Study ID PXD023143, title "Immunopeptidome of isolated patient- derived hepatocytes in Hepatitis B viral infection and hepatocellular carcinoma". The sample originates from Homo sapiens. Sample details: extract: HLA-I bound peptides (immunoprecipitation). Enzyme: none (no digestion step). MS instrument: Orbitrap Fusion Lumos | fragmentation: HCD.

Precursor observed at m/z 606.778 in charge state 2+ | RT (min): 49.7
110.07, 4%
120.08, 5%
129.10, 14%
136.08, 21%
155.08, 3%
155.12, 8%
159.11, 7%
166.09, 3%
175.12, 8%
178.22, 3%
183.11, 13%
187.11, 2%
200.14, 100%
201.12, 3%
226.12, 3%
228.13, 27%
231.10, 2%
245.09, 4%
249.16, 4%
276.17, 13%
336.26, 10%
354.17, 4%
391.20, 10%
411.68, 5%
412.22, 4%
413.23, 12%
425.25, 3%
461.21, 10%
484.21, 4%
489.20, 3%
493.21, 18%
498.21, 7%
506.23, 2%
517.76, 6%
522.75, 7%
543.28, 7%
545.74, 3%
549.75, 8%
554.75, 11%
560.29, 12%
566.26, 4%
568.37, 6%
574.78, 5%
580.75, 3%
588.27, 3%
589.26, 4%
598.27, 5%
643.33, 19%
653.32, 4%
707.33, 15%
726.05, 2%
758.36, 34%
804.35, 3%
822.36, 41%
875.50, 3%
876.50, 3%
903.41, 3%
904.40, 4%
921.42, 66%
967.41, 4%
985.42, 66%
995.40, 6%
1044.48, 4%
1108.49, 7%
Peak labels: y1 = 175.12; y2 = 276.17; y3 = 413.23; y4 = 560.29; y5 = 707.33; y5++ = 354.17; y6 = 822.36; y6++ = 411.68; y7 = 985.42; y7++ = 493.21; y8++ = 549.75; b2 = 228.13; b3 = 391.20; b4 = 506.23; y5-CH4SO = 643.33; y6-CH4SO = 758.36; y6-H2O = 804.35; y7-CH4SO = 921.42; y7-H2O = 967.41; y7-CH4SO++ = 461.21; y7-H2O++ = 484.21; y8-CH4SO++ = 517.76; b4-NH3 = 489.20; b5-CH4SO = 589.26; a2 = 200.14; p-CH4SO++ = 574.78; p-NH3++ = 598.27; immonium H = 110.07; immonium F = 120.08; immonium Y = 136.08
Top candidate: NLYDM[Oxidation]FHTR (very strong, 99%)
Chemical formula: C53H77N15O16S; Backbone bonds with an ion: 8 of 8; Source protein: Deoxynucleoside triphosphate triphosphohydrolase SAMHD1 (SAMHD1, Q9Y3Z3); Precursor neutral mass: 1211.541 Da; Residues whose order the peaks leave open: none